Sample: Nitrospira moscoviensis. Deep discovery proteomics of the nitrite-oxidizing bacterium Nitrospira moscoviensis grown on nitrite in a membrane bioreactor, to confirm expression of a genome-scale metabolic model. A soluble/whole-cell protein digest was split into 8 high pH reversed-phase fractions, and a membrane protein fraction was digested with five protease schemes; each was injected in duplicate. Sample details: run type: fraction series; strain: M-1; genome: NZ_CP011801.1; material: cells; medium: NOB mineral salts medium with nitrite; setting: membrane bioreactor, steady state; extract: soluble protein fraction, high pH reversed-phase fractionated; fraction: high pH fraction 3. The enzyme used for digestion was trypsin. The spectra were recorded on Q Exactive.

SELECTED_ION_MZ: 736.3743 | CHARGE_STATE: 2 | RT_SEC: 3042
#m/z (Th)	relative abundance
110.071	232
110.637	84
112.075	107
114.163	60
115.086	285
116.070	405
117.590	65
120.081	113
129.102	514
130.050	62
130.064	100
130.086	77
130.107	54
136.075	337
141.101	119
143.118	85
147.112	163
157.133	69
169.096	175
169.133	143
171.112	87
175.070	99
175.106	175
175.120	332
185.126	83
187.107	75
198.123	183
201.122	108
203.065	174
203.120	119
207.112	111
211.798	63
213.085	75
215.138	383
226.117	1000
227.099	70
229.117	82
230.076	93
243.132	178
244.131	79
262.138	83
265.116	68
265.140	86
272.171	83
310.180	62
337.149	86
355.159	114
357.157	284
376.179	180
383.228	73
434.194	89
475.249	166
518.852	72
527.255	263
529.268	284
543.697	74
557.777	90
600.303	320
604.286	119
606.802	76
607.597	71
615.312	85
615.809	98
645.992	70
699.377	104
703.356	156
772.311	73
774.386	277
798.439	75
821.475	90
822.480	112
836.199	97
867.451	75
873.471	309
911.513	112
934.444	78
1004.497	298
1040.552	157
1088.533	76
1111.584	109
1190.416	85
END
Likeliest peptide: IEPQMVAVEVNDK
Confidence in the match: 0.99
Modifications: none
Formula: C63H106N16O22S
Calculated monoisotopic mass: 1470.7388 Da
Share of listed intensity explained: 32%
Bond coverage: 10 of 12
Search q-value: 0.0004
Source protein: Putative Thiamine biosynthesis protein ThiS (NITMOv2_2396, A0A0K2GCX3)
Location: 26-38
Organism: Nitrospira moscoviensis
Order not shown by the fragments: I1-E2, P3-Q4
Fragment ions:
* 129.102 = y1-H2O
* 130.086 = y1-NH3
* 147.112 = y1
* 215.138 = a2
* 243.132 = b2
* 244.131 = y2-H2O
* 262.138 = y2
* 337.149 = int EPQ-H2O
* 355.159 = int EPQ
* 357.157 = int PQM
* 376.179 = y3
* 475.249 = y4
* 557.777 = y10-H2O²⁺
* 604.286 = y5
* 606.802 = y11-NH3²⁺
* 615.312 = y11²⁺
* 615.809 = y11²⁺ isotope
* 703.356 = y6
* 774.386 = y7
* 873.471 = y8
* 1004.497 = y9